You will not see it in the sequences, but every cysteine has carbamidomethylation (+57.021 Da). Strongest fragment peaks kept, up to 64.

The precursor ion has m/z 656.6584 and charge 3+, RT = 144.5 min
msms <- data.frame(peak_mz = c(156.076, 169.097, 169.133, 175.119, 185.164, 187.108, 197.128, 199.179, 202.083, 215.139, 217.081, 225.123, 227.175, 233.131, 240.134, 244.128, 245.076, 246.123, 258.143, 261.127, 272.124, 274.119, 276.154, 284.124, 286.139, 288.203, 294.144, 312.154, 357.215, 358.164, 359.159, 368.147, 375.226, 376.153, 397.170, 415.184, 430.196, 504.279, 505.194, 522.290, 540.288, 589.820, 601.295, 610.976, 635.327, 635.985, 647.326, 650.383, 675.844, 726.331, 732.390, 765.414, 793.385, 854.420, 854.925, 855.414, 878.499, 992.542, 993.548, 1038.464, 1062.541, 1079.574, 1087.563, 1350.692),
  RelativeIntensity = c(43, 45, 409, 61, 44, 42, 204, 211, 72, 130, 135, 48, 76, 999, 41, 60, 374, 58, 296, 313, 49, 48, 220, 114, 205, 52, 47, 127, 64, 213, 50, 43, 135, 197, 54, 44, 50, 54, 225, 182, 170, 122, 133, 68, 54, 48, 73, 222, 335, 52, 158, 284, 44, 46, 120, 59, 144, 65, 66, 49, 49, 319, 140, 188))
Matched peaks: y2 (276.154) | y3 (375.226) | y4 (522.290) | y5 (650.383) | y6 (765.414) | y7 (878.499) | y8 (992.542) | y9 (1079.574) | y9^2+ (540.288) | y10^2+ (589.820) | y11^2+ (647.326) | y12 (1350.692) | y12^2+ (675.844) | y13^2+ (732.390) | y15^2+ (854.420) | b2 (261.127) | b3 (376.153) | b4 (505.194) | y2-18 (258.143) | y3-18 (357.215) | y4-18 (504.279) | y9-17 (1062.541) | b2-64 (197.128) | b3-64 (312.154) | b7-64 (726.331) | a2 (233.131) | prec-64^3+ (635.327) | internal VS-18 (169.097) | internal VS (187.108) | internal SN (202.083) | internal DE-28 (217.081) | internal DK (244.128) | internal DE (245.076) | internal GDV (272.124) | internal IGD (286.139) | internal DEIG (415.184) | y8 iso1 (993.548)
Candidates, best first:
1) M(ox)LDEIGDVSNIDKFVEK - firm
PTMs: oxidation on M1
Theoretical neutral mass: 1966.9558 Da
Precursor mass error: -1.2 ppm
Bonds covered: 14 of 16
Protein: Citrate synthase (gltA, P14165)
Location: 275-291
Protein's organism: Pseudomonas aeruginosa
Measured neutral mass: 1966.953 Da
Order not shown by the fragments: M1-L2, E16-K17

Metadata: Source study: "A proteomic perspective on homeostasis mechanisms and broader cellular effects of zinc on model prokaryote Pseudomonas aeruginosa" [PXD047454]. Material from Pseudomonas aeruginosa PAO1 was analysed. The sample: material: cells; medium: M9 minimal medium; time: 16 h (mid-log phase). Digestion was done with trypsin. For these measurements the instrument was Q Exactive.